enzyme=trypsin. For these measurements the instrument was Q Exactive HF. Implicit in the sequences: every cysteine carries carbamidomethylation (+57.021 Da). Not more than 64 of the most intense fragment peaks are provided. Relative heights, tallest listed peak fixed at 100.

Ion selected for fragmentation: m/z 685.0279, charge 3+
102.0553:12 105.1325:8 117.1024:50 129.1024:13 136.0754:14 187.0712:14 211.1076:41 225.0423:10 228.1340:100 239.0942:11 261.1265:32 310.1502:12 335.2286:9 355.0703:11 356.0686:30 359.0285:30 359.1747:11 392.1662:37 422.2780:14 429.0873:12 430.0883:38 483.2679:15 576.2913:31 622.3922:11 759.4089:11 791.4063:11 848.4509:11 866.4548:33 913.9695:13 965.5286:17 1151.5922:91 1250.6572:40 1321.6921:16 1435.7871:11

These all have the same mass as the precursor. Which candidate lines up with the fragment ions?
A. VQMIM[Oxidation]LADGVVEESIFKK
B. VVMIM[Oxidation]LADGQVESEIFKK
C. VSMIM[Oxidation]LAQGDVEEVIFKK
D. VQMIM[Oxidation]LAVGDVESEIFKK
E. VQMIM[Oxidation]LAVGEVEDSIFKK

VQMIM[Oxidation]LAVGEVEDSIFKK (E). Ion matches (b and y): 7 for A, 1 for B, 1 for C, 8 for D and 12 for E.

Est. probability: 98%
Assignments: y3 (422.2780); y5 (622.3922); y7 (866.4548); y8 (965.5286); y8++ (483.2679); y10 (1151.5922); y10++ (576.2913); y11 (1250.6572); y12 (1321.6921); y14++ (791.4063); b2 (228.1340); b3 (359.1747); y1-H2O (129.1024); y7-H2O (848.4509); y14-CH4SO++ (759.4089); b2-NH3 (211.1076); internal GE (187.0712); internal IM[Oxidation] (261.1265); internal MIM[Oxidation] (392.1662); E immonium (102.0553)